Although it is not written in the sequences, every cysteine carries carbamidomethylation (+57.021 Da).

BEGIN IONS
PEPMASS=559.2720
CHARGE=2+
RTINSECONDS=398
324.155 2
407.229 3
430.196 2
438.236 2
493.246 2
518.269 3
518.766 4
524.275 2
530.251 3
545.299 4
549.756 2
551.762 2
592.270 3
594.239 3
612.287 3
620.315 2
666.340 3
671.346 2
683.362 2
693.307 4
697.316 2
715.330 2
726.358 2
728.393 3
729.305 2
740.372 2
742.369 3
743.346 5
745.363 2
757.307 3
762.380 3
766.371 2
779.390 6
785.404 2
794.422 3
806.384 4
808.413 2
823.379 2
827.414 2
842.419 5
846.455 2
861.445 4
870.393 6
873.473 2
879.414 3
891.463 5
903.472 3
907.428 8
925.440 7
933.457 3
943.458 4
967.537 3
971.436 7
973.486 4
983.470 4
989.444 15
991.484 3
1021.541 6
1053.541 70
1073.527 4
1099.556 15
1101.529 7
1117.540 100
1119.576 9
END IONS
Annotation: 594.239 -> b5, 671.346 -> y5, 693.307 -> b6-CH4SO, 729.305 -> a6, 757.307 -> b6, 806.384 -> b7-CH4SO, 870.393 -> b7, 971.436 -> b8, 989.444 -> y8, 1117.540 -> precursor
Candidate: KGM[Oxidation]NM[Oxidation]YLTK
Assignment confidence: 90%
Calculated monoisotopic mass: 1116.5308 Da
Error: -1.2 ppm
Share of listed intensity explained: 36%
Bonds covered: 6 of 8
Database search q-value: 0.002
From protein: Puromycin-sensitive aminopeptidase (Npepps, Q11011)
Taxon: Mus musculus
Observed mass: 1116.529 Da
Order not shown by the fragments: G2-N4

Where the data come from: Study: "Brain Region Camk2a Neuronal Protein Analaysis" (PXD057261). The sample under study is from Mus musculus. Cleavage enzyme: trypsin. What were the spectra measured on? timsTOF Pro.